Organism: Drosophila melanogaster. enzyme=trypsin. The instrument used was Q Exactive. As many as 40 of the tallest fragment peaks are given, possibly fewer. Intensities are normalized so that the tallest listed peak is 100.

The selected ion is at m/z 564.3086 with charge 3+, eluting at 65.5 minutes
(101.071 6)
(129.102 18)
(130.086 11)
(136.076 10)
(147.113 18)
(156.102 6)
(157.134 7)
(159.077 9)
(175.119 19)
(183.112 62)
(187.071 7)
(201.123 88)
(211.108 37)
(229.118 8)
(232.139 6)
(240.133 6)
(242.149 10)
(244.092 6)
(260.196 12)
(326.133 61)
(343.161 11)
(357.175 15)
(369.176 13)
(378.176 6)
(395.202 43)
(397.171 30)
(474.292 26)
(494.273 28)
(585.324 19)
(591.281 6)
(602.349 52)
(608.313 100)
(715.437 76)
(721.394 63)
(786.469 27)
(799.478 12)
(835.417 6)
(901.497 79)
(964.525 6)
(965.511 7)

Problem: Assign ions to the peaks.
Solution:
| m/z | ion |
|---|---|
| 175.12 | y1 |
| 232.14 | y2 |
| 395.20 | y3 |
| 494.27 | y4 |
| 608.31 | y5 |
| 721.39 | y6 |
| 964.53 | y9 |
| 378.18 | y3-NH3 |
| 591.28 | y5-NH3 |
| 240.13 | b2-H2O |
| 357.18 | int. DLQ |
| 101.07 | imm(Q) |
| 136.08 | imm(Y) |

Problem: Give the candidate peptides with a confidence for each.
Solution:
- EKDLQIGSVINVYGR	99%
Probably mixed in: EVDALQDVLK (2+, m/z 565.31): y1 147.11, b2 229.12, y2 260.20, y4 474.29, y5 602.35, y6 715.44, y7 786.47, y8 901.50